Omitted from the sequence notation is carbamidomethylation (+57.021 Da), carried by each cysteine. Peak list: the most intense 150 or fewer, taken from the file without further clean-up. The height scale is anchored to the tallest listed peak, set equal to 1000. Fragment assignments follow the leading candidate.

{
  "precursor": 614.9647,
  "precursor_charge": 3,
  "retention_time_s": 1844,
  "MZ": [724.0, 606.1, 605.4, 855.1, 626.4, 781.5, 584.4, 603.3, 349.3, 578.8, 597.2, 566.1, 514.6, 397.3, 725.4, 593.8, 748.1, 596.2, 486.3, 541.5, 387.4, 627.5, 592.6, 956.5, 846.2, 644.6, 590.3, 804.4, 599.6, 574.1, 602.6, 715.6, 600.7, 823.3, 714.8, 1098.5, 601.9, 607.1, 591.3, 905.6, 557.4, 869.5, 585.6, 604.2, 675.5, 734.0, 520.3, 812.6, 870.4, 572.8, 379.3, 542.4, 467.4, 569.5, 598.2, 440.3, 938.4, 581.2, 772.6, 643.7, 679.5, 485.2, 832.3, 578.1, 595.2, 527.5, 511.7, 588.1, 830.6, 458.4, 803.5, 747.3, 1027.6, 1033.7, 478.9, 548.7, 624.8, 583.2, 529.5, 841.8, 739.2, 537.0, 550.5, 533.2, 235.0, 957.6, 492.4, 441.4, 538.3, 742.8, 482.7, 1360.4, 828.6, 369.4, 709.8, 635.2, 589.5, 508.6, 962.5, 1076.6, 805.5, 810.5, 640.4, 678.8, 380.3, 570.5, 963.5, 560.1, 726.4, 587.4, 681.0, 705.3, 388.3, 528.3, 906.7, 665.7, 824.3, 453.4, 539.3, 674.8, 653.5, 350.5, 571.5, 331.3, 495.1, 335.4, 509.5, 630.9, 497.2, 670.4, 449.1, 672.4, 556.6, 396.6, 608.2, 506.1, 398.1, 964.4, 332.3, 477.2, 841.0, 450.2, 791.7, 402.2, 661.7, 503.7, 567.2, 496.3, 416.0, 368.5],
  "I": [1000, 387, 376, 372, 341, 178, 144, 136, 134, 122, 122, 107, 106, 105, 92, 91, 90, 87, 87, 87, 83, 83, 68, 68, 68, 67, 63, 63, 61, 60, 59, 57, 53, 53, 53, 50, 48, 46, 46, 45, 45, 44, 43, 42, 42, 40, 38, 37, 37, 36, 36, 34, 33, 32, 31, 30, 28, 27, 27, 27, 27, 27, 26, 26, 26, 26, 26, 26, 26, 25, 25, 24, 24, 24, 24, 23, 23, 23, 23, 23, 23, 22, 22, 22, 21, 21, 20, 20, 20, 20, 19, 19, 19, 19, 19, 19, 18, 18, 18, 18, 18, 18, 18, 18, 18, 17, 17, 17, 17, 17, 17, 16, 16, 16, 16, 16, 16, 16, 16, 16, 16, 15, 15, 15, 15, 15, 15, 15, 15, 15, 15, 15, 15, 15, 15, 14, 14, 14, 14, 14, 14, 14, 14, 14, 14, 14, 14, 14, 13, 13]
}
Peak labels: y3 +PAR(+6) (349.3); y4 +H (486.3); y5 +A (557.4); y6 +S (644.6); y7 +C (804.4); y8 +T (905.6); y9 +Q (1033.7); y12^2+ +MGQ (675.5); y13^2+ +P (724.0); y14^2+ +D (781.5); y15^2+ +F (855.1); b3 +K(+6)FD (397.3); b8 (938.4); b9^2+ +T (520.3); b12^2+ +CSA (679.5); b13^2+ +H (748.1); y6-H2O (626.4); y3 isotope (350.5); y6-H2O isotope (627.5); y7 isotope (805.5); y8 isotope (906.7)
Candidate: K(+6)FDPMGQQTCSAHPAR(+6) (prob. 0.99)
Error: +1.0 ppm
Share of listed intensity explained: 36%
Backbone bonds with an ion: 11 of 15
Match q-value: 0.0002
Observed mass: 1841.872 Da

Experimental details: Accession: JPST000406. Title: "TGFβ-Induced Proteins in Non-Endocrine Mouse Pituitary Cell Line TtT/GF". Organism: Mus musculus. Recorded for this sample: strain: TtT/GF; material: cultured cells; silac mix: vehicle (light) and SB431542 TGFβ receptor I inhibitor (heavy); fraction: fraction 19. The proteins underwent trypsin digestion. MS instrument: LTQ Orbitrap. MS2 resolution: low (0.5 m/z tolerance).